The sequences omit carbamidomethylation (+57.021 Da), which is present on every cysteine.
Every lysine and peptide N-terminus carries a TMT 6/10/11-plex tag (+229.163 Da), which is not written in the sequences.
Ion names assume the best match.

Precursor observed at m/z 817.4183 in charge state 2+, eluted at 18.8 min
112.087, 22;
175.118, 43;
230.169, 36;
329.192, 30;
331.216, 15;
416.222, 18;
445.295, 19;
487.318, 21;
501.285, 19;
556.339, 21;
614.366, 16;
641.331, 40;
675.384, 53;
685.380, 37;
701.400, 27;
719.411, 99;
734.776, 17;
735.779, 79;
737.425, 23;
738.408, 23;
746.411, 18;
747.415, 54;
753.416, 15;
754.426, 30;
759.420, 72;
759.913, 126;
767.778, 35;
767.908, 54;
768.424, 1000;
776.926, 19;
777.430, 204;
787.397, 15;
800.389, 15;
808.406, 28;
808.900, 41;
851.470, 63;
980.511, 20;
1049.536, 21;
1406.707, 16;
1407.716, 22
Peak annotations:
175.118  y1
329.192  y3
416.222  y4
641.331  y6
851.470  y8
980.511  y9
331.216  b1
487.318  b2
1049.536  y10-H3PO4
556.339  b3-H3PO4
685.380  b4-H3PO4
768.424  precursor-H3PO4^2
808.406  precursor-H2O^2
808.900  precursor-NH3^2
112.087  Imm-R-NH3
230.169  tag ion
Peptide: TRS(ph)EPLPQSPGR
Posterior probability: 0.99
Mods: phosphorylation on S3
Molecular formula: C63[13C]4H114N20[15N]O24P
Precursor mass error: +2.0 ppm
Explained intensity: 58%
Backbone bonds with an ion: 8 of 11
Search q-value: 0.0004
From protein: Histone deacetylase 7 isoform X1 (hdac7a, A0AC58INC6)
Residues: 381-392
Observed mass: 1632.822 Da

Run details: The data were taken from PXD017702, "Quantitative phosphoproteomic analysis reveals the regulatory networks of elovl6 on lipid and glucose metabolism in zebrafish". This one is from Danio rerio. The protease here was trypsin. Fragmentation: HCD; instrument: Q Exactive Plus.